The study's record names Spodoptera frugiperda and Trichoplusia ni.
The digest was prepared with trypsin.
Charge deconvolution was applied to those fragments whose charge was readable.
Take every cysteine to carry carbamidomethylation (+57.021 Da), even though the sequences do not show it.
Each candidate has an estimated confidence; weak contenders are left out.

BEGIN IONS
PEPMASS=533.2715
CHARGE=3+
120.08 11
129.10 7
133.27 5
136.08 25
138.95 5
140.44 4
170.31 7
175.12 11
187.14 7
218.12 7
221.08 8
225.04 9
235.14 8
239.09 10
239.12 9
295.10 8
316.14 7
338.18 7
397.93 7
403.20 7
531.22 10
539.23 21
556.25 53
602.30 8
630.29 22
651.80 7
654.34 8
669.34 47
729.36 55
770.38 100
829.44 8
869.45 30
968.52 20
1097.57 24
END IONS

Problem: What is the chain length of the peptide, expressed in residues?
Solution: It contains 12 residues.

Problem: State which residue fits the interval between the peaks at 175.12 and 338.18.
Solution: Here the gap is 163.06, a match for tyrosine (Y) with its residue mass of 163.06.

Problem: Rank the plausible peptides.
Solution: {"VYTHEVVTLW(+31.99)YR": "probable, 90%"}

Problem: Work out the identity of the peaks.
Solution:
imm Y	136.08
y1	175.12
a2	235.14
int. TH	239.12
y2	338.18
int. YTHE	531.22
y3-NH3	539.23
y3	556.25
a5	602.30
b5	630.29
y4	669.34
b6	729.36
y5	770.38
y6	869.45
y7	968.52
y8	1097.57

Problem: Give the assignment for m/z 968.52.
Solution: Identity of m/z 968.52: y7 - the last 7 residues (VVTLWYR), charge 1+.

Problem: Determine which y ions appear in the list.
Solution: y1, y2, y3, y4, y5, y6, y7 and y8.